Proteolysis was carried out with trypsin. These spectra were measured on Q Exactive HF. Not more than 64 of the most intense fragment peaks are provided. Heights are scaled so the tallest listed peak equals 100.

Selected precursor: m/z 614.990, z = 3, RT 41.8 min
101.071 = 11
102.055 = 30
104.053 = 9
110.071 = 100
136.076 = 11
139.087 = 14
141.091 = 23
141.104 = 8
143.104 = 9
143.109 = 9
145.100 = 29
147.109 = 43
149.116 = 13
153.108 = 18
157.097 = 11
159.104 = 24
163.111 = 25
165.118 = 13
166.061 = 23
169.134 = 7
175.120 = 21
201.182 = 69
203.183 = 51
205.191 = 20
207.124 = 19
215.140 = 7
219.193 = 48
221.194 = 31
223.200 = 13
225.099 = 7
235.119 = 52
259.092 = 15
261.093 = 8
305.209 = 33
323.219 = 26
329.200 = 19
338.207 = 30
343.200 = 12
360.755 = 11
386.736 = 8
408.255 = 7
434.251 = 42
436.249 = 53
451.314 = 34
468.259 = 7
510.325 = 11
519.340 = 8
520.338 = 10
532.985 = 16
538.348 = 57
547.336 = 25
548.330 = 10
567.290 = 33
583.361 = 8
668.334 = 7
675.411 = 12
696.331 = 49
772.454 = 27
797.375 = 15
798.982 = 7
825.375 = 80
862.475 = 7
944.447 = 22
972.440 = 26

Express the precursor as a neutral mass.
(m/z − 1.00728) × 3 = 1841.948 Da.

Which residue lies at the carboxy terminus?
Lysine (K)

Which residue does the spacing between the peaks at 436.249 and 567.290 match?
They sit 131.041 apart, and that matches methionine (M) (residue mass 131.040).

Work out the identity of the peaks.
451.314 is y1 +K[+304.2054]; 538.348 is y2 +S; 675.411 is y3 +H; 338.207 is y3^2+; 772.454 is y4 +P; 386.736 is y4^2+; 436.249 is b1 +[+304.2054]-M; 567.290 is b2 +M; 696.331 is b3 +E; 825.375 is b4 +E; 972.440 is b5 +F; 520.338 is y2-H2O; 329.200 is y3-H2O^2+; 408.255 is a1; 668.334 is a3; 797.375 is a4; 944.447 is a5; 102.055 is immonium E; 104.053 is immonium M; 110.071 is immonium H; 305.209 is tag ion

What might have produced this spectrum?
{"[+304.2054]-MMEEFVPHSK[+304.2054]": "99%"}

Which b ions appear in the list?
b1, b2, b3, b4 and b5.

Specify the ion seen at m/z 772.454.
m/z 772.454, ion y4, the last 4 residues (PHSK), charge 1+.

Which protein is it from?
Nck-associated protein 1 (NCKAP1, A0A452E1J8), residues 198 to 207; it is shared, with other genes numbering 2.